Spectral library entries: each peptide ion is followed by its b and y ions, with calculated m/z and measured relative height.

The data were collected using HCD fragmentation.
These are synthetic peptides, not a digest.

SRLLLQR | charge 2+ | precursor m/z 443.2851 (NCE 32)
175.119	868	y1
235.658	10	b4++
244.140	218	b2
292.200	28	b5++
303.178	171	y2
321.719	12	y5++
356.229	25	b6++
357.224	89	b3
399.769	79	y6++
416.262	423	y3
470.309	431	b4
529.346	567	y4
583.393	661	b5
642.430	999	y5
711.451	513	b6

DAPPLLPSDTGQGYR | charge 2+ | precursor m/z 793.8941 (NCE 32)
175.119	30	y1
187.071	18	b2
284.124	46	b3
338.182	5	y2
381.177	45	b4
395.204	13	y3
490.725	44	y9++
494.261	56	b5
523.262	4	y4
547.267	23	y10++
580.284	10	y5
607.345	125	b6
652.336	58	y12++
681.331	155	y6
700.862	999	y13++
796.358	15	y7
883.390	26	y8
980.443	899	y9
1007.504	1	b10
1064.526	1	b11
1093.527	120	y10
1206.611	41	y11
1303.664	155	y12
1400.717	8	y13

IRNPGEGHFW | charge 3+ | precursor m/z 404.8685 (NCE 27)
192.621	12	b3++
205.097	112	y1
241.148	26	b4++
269.658	73	b5++
270.192	109	b2
334.180	17	b6++
352.166	176	y2
384.235	999	b3
415.185	194	y7++
431.220	69	b8++
472.206	29	y8++
489.224	62	y3
504.754	15	b9++
538.310	168	b5
546.246	172	y4
550.257	184	y9++
667.352	12	b6
675.289	217	y5
724.374	41	b7
732.310	144	y6
829.363	17	y7
861.433	9	b8

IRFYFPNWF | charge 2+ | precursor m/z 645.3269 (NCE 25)
166.086	237	y1
352.166	175	y2
412.726	45	b6++
469.748	42	b7++
562.787	159	b8++
563.261	275	y4
580.324	112	b4
710.330	52	y5
727.393	873	b5
824.445	26	b6
938.488	999	b7
1124.568	187	b8

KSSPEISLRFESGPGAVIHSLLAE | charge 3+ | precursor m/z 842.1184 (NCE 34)
148.060	623	y1
216.134	577	b2
219.098	672	y2
303.166	554	b3
332.182	206	y3
400.219	34	b4
445.266	44	y4
499.785	54	b9++
529.262	73	b5
582.325	43	y12++
637.841	90	b11++
642.346	95	b6
669.357	422	y6
681.357	47	b12++
709.867	52	b13++
729.378	45	b7
758.394	59	b14++
782.441	102	y7
786.904	139	b15++
822.423	610	b16++
842.462	999	b8
871.957	826	b17++
928.499	744	b18++
997.029	86	b19++
998.547	77	y19++
998.563	77	b9
1040.545	66	b20++
1111.594	64	y21++

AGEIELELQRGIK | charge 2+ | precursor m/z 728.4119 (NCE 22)
147.113	999	y1
258.108	315	b3
317.218	185	y3
500.235	253	b5
543.319	200	y9++
598.817	875	b11++
599.861	663	y10++
601.378	188	y5
613.319	270	b6
655.359	226	b12++
714.462	229	y6
843.505	677	y7
956.589	349	y8
1085.631	724	y9
1196.627	220	b11
1309.711	792	b12

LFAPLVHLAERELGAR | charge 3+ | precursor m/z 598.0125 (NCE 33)
175.119	139	y1
261.160	453	b2
332.197	72	b3
451.246	24	y8++
507.788	83	y9++
576.318	257	y10++
625.852	221	y11++
682.394	153	y12++
730.920	999	y13++
766.439	656	y14++
839.973	246	y15++

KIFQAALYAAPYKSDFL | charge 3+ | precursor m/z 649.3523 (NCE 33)
132.102	787	y1
242.186	127	b2
259.160	25	b4++
279.170	122	y2
294.679	42	b5++
330.197	61	b6++
386.739	98	b7++
435.224	843	y7++
468.271	149	b8++
470.742	46	y8++
503.790	37	b9++
517.313	55	b4
588.350	160	b5
609.324	335	y5
659.388	459	b6
772.472	982	b7
779.401	150	y14++
834.443	136	b15++
852.935	37	y15++
869.440	999	y7
935.535	425	b8
940.477	168	y8
1006.572	235	b9
1011.515	72	y9
1077.609	90	b10
1174.578	34	y10